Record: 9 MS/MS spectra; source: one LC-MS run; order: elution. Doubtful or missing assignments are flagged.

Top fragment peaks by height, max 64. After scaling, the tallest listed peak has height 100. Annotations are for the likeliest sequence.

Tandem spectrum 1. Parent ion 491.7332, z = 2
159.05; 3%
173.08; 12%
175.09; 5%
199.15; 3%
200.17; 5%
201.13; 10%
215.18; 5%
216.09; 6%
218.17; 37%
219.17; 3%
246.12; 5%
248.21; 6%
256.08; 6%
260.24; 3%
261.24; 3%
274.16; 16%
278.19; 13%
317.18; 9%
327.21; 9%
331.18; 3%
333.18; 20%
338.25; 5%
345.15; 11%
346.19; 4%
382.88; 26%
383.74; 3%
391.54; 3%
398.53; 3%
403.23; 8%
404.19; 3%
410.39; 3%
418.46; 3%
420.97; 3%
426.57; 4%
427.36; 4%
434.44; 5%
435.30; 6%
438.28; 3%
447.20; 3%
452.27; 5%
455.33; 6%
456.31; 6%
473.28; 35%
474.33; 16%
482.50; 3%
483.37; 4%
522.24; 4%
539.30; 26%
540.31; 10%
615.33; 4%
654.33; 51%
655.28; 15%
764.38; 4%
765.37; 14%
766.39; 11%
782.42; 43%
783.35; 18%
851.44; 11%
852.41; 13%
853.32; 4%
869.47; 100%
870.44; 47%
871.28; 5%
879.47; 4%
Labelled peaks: 175.09 = y(1) +R, 338.25 = y(2) +Y, 452.27 = y(3) +N, 539.30 = y(4) +S, 654.33 = y(5) +D, 782.42 = y(6) +Q, 869.47 = y(7) +S, 201.13 = b(2) +IS, 522.24 = y(4)-NH3, 764.38 = y(6)-H2O, 765.37 = y(6)-NH3, 382.88 = y(6)-H2O++, 851.44 = y(7)-H2O, 852.41 = y(7)-NH3, 173.08 = a(2), 540.31 = y(4) iso1, 655.28 = y(5) iso1, 783.35 = y(6) iso1, 853.32 = y(7)-NH3 iso1, 870.44 = y(7) iso1
Ranking:
1. ISQDSNYR - 0.99
Modified residues: none
Molecular formula: C40H63N13O16

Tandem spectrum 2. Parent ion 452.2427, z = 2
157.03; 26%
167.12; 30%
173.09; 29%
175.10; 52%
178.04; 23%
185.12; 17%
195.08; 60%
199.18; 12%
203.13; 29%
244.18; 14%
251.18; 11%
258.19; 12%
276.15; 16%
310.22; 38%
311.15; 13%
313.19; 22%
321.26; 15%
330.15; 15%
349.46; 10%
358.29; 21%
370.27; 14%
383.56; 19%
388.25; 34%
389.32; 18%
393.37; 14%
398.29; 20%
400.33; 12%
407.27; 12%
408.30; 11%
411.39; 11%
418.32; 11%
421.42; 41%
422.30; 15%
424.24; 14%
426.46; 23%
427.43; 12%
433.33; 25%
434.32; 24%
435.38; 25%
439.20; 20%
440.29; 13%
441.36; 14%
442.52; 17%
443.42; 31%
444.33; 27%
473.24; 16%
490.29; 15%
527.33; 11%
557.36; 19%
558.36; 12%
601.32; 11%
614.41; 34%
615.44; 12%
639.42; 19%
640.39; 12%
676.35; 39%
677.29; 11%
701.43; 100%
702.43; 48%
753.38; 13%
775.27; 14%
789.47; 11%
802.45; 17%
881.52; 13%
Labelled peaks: 276.15 = y(2) +EK, 557.36 = y(5) +PAI, 614.41 = y(6) +G, 701.43 = y(7) +S, 802.45 = y(8) +T, 203.13 = b(2) +TT, 258.19 = y(2)-H2O, 185.12 = b(2)-H2O, 175.10 = a(2), 443.42 = precursor-H2O++, 615.44 = y(6) iso1, 702.43 = y(7) iso1
Ranking:
1. TTSGPAIEK - 0.95
Modified residues: none
Molecular formula: C38H66N10O15

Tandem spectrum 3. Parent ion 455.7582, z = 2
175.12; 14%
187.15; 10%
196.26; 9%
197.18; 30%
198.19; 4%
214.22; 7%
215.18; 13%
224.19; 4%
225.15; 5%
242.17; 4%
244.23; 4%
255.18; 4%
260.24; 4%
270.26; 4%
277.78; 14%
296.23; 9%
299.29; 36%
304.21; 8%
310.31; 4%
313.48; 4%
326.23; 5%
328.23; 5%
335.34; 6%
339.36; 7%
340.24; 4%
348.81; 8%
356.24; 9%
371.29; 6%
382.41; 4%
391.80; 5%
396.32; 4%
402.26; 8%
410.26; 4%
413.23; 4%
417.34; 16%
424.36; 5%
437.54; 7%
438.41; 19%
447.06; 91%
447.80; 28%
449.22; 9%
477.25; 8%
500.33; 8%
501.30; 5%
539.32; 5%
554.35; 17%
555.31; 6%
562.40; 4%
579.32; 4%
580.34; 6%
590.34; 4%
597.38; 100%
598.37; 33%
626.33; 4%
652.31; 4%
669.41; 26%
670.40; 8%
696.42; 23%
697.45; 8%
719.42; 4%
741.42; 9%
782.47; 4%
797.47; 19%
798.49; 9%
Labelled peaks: 175.12 = y(1) +R, 413.23 = y(3) +HT, 500.33 = y(4) +S, 597.38 = y(5) +P, 299.29 = y(5)++, 696.42 = y(6) +V, 797.47 = y(7) +T, 215.18 = b(2) +IT, 396.32 = y(3)-NH3, 579.32 = y(5)-H2O, 580.34 = y(5)-NH3, 197.18 = b(2)-H2O, 296.23 = b(3)-H2O, 187.15 = a(2), 447.06 = precursor-H2O++, 598.37 = y(5) iso1, 697.45 = y(6) iso1, 798.49 = y(7) iso1
Ranking:
1. ITVPSHTR - 0.95
Modified residues: none
Molecular formula: C39H67N13O12

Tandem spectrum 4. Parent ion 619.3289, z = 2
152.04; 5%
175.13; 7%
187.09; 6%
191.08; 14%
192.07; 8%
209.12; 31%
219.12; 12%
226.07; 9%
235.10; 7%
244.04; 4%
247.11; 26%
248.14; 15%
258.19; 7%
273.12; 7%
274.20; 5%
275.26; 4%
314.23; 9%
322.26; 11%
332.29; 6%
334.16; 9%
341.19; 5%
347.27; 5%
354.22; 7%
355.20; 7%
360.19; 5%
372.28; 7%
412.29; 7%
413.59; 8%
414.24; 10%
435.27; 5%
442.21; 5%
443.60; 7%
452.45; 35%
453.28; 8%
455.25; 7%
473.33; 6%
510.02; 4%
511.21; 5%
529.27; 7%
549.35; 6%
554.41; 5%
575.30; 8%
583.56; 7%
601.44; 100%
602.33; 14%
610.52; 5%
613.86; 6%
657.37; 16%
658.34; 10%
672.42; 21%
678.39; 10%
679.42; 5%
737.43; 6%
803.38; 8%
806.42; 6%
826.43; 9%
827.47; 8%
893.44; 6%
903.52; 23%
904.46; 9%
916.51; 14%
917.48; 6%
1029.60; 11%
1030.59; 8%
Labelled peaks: 412.29 = y(3) +HQK, 575.30 = y(4) +Y, 672.42 = y(5) +P, 803.38 = y(6) +M, 916.51 = y(7) +L, 1029.60 = y(8) +I, 209.12 = b(2) +AH, 322.26 = b(3) +I, 435.27 = b(4) +L, 826.43 = b(7) +MPY, 258.19 = y(2)-NH3, 191.08 = b(2)-H2O, 610.52 = precursor-H2O++, 917.48 = y(7) iso1, 1030.59 = y(8) iso1
Ranking:
1. AHILMPYHQK - 0.99
Modified residues: none
Molecular formula: C57H88N16O13S

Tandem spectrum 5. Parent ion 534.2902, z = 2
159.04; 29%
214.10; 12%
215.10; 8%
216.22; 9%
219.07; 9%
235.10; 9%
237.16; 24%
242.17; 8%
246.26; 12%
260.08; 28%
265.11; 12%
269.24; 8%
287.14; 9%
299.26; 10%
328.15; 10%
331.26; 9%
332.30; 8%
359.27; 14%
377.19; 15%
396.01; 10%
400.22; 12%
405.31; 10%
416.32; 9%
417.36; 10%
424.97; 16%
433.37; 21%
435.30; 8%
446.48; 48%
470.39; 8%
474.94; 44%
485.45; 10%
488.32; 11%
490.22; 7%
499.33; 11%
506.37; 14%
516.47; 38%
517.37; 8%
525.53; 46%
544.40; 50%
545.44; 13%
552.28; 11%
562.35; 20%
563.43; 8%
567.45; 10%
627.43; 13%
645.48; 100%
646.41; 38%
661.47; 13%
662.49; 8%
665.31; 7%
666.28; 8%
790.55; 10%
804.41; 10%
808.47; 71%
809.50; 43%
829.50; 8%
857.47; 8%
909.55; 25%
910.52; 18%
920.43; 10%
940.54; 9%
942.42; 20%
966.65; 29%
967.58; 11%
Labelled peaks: 246.26 = y(2) +VK, 359.27 = y(3) +L, 544.40 = y(5) +GQ, 645.48 = y(6) +T, 808.47 = y(7) +Y, 909.55 = y(8) +T, 966.65 = y(9) +G, 159.04 = b(2) +TG, 260.08 = b(3) +T, 627.43 = y(6)-H2O, 446.48 = y(8)-H2O++, 474.94 = y(9)-H2O++, 242.17 = b(3)-H2O, 804.41 = b(8)-H2O, 525.53 = precursor-H2O++, 545.44 = y(5) iso1, 646.41 = y(6) iso1, 809.50 = y(7) iso1, 910.52 = y(8) iso1, 967.58 = y(9) iso1
Ranking:
1. TGTYTGQLVK - 0.98
Modified residues: none
Molecular formula: C47H78N12O16

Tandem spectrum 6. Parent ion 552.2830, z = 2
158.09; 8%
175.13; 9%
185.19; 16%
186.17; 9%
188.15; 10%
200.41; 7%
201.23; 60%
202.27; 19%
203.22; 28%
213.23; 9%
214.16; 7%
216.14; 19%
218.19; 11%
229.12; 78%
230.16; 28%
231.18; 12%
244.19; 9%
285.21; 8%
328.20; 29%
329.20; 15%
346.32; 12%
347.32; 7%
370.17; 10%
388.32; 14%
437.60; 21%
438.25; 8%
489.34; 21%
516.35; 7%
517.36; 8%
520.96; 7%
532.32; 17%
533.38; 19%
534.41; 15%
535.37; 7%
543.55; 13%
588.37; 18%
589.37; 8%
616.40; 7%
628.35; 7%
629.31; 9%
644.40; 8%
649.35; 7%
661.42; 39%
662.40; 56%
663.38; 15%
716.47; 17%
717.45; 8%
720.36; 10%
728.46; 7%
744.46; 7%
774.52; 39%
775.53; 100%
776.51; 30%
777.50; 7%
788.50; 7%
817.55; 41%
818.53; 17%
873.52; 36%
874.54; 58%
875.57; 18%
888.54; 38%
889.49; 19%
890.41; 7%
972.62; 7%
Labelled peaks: 175.13 = y(1) +R, 489.34 = y(3) +WQ, 588.37 = y(4) +V, 716.47 = y(5) +Q, 817.55 = y(6) +T, 888.54 = y(7) +A, 216.14 = b(2) +NT, 388.32 = b(4) +AT, 516.35 = b(5) +Q, 285.21 = y(2)-H2O, 972.62 = y(8)-NH3, 370.17 = b(4)-H2O, 188.15 = a(2), 543.55 = precursor-H2O++, 589.37 = y(4) iso1, 717.45 = y(5) iso1, 818.53 = y(6) iso1, 889.49 = y(7) iso1
Ranking:
1. NTATQVWQR - 0.90
Modified residues: none
Molecular formula: C47H74N16O15

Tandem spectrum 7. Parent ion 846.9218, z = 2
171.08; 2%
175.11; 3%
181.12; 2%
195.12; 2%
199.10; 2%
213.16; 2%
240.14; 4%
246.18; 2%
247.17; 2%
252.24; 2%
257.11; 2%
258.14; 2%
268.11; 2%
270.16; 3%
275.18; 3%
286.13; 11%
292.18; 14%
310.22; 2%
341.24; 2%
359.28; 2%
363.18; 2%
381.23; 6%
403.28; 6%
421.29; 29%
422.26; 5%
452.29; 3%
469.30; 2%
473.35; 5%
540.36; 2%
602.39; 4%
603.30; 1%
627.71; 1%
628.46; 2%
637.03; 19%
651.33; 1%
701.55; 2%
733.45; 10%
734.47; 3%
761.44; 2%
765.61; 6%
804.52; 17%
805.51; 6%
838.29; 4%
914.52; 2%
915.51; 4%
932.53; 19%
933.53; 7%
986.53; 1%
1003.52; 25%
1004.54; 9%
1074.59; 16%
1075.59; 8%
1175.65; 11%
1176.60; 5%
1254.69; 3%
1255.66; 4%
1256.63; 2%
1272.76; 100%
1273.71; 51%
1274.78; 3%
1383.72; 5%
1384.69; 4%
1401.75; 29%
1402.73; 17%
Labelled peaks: none made
Ranking: unassigned

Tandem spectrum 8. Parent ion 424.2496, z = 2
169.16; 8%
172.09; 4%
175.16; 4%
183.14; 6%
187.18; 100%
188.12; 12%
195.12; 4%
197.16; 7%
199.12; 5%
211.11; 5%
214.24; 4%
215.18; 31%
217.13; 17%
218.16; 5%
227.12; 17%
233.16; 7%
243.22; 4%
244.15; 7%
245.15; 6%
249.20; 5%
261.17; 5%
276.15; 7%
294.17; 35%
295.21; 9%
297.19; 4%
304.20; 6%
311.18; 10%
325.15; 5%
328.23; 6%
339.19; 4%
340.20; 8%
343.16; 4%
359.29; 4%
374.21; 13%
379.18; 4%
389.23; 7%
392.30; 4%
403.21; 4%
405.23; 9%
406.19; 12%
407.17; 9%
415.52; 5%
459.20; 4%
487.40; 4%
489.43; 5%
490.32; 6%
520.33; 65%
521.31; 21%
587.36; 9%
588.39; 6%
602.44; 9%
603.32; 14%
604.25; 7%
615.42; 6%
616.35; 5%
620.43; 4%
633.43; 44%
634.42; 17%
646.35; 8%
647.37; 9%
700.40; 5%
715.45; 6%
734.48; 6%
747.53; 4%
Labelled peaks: none made
Ranking: unidentified

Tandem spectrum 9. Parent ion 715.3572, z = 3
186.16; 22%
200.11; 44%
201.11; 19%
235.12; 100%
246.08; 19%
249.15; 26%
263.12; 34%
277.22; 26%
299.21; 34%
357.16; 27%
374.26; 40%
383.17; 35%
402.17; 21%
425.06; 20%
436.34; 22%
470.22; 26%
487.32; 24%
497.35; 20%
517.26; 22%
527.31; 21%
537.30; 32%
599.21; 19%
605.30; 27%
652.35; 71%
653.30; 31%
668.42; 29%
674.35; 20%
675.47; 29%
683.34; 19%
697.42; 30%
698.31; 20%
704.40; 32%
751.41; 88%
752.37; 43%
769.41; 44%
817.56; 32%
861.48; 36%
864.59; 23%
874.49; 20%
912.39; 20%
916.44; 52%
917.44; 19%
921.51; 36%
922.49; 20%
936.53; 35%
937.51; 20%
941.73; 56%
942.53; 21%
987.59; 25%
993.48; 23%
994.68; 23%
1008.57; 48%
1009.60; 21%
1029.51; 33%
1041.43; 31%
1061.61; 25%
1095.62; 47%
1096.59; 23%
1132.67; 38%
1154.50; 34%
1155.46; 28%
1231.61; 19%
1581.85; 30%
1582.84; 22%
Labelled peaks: 436.34 = y(4), 537.30 = y(5) +T, 652.35 = y(6) +D, 751.41 = y(7) +V, 864.59 = y(8) +I, 921.51 = y(9) +G, 1008.57 = y(10) +S, 1095.62 = y(11) +S, 605.30 = y(12)++ +L, 1581.85 = y(15) +PEF, 941.73 = y(18)++ +DGK, 263.12 = b(2) +YV, 936.53 = b(8), 697.42 = b(13)++, 235.12 = a(2), 653.30 = y(6) iso1, 752.37 = y(7) iso1, 922.49 = y(9) iso1, 937.51 = b(8) iso1, 1009.60 = y(10) iso1, 1096.59 = y(11) iso1, 1582.84 = y(15) iso1
Ranking:
1. YVDGKPEFLSSGIVDTTGMK - 0.99
Modified residues: none
Molecular formula: C95H150N22O32S

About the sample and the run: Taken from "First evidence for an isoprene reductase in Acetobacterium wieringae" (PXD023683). Protein cleavage by trypsin. Acquisition: HCD on Orbitrap Fusion Lumos. Low-resolution MS/MS; allow 0.5 m/z on fragment masses.